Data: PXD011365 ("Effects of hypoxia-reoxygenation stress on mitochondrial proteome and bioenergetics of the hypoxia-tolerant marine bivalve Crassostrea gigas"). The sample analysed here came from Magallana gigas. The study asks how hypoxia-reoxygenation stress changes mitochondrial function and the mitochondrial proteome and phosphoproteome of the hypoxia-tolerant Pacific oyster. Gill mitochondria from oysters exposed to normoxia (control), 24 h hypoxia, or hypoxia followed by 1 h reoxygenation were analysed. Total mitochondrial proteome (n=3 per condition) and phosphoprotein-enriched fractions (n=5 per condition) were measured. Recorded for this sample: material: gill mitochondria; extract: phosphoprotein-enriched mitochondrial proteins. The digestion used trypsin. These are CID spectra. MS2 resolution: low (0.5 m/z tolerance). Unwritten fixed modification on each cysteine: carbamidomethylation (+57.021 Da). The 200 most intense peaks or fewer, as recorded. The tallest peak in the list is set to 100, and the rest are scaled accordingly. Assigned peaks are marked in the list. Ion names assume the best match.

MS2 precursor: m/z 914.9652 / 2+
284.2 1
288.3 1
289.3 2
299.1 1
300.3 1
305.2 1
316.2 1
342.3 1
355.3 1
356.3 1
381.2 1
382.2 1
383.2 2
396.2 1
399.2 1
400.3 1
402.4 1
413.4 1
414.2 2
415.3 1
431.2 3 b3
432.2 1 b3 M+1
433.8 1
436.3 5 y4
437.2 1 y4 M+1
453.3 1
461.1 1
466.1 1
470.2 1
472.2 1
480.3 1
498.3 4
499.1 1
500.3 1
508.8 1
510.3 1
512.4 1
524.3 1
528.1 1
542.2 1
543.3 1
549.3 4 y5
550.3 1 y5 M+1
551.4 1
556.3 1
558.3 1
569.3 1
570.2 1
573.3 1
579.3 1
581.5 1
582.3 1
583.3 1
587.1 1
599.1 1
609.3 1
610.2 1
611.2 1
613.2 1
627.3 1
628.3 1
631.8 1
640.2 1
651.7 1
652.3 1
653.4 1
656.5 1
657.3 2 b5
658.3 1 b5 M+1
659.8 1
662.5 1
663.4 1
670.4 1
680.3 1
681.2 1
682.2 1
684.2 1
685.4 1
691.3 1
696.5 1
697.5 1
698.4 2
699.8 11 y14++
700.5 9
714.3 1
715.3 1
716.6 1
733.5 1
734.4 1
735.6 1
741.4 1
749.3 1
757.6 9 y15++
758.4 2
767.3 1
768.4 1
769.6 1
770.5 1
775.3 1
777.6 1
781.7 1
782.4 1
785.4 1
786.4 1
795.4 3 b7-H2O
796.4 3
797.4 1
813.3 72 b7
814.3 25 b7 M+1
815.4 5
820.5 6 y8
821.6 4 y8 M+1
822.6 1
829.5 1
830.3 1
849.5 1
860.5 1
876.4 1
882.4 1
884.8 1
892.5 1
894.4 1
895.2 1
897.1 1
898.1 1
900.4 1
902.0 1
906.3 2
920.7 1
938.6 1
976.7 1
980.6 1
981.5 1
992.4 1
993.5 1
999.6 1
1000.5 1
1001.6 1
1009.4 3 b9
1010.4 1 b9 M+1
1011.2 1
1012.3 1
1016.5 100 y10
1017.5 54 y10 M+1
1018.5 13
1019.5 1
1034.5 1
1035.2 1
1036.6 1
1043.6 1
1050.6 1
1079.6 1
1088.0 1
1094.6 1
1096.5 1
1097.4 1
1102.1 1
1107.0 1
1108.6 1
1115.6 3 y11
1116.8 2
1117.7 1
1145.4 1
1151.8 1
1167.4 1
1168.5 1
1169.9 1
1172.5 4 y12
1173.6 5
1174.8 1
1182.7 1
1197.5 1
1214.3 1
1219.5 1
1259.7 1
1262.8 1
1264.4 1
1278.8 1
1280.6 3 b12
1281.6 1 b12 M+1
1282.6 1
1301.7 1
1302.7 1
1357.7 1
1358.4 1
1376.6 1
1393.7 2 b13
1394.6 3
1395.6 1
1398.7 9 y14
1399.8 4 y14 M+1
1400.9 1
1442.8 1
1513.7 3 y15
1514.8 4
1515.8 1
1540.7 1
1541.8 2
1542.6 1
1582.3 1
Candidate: WEDPEGVPVSALIFGGR
Assignment confidence: 99%
Chemical formula: C84H125N21O25 | Calculated monoisotopic mass: 1827.9155 Da | Mass error: +0.2 ppm | Matched intensity: 71%